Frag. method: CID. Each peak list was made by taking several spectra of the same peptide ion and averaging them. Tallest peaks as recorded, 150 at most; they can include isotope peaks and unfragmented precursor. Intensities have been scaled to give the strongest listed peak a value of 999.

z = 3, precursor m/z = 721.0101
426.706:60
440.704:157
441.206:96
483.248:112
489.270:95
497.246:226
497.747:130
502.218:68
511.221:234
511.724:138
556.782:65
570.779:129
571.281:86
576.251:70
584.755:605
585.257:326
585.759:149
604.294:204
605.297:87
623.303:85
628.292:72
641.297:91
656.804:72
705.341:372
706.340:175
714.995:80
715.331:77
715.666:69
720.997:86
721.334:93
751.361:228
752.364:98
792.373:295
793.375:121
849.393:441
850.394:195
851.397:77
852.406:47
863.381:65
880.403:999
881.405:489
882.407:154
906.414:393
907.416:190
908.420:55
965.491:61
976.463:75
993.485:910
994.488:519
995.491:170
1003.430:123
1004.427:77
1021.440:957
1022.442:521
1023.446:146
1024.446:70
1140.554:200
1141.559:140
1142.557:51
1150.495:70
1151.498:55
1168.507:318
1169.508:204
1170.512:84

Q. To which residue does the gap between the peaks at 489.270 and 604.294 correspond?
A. With a residue mass of 115.027, aspartate (D) matches the gap of 115.024.

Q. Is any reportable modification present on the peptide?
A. Affirmative: deamidation on N11.

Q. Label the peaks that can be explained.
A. 440.704: b8++; 441.206: b8++ 13C; 489.270: y4; 497.246: b9++; 497.747: b9++ 13C; 502.218: y10-H2O++; 511.221: y10++; 511.724: y10++ 13C; 570.779: b10++; 571.281: b10++ 13C; 584.755: y11++; 585.257: y11++ 13C; 585.759: y11++ 13C2; 604.294: y5; 605.297: y5 13C; 623.303: b6; 628.292: b11++; 641.297: y12++; 656.804: b12++; 705.341: y6; 706.340: y6 13C; 714.995: prec-H2O+++; 715.331: prec-H2O+++ 13C; 715.666: prec-H2O+++ 13C2; 720.997: prec+++; 721.334: prec+++ 13C; 751.361: b7; 752.364: b7 13C; 792.373: y7; 793.375: y7 13C; 849.393: y8; 850.394: y8 13C; 851.397: y8 13C2; 852.406: a8; 863.381: b8-NH3; 880.403: b8; 881.405: b8 13C; 882.407: b8 13C2; 906.414: y9; 907.416: y9 13C; 908.420: y9 13C2; 965.491: a9; 976.463: b9-NH3; 993.485: b9; 994.488: b9 13C; 995.491: b9 13C2; 1003.430: y10-H2O; 1004.427: y10-H2O 13C; 1021.440: y10; 1022.442: y10 13C; 1023.446: y10 13C2; 1024.446: y10 13C3; 1140.554: b10; 1141.559: b10 13C; 1142.557: b10 13C2; 1150.495: y11-H2O; 1151.498: y11-H2O 13C; 1168.507: y11; 1169.508: y11 13C; 1170.512: y11 13C2

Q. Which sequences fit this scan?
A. GLLHSDQELFN[+0.9840]GGSTDNTVR
Confidence: confident
Other candidates: n/a

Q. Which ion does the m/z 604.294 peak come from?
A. The ion observed at m/z 604.294 is y5. It represents the last 5 residues (DNTVR), charge 1+.

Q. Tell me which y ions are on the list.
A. y4, y5, y6, y7, y8, y9, y10, y11 and y12.

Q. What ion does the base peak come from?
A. m/z 880.403 is due to b8, that is, the first 8 residues (GLLHSDQE), charge 1+.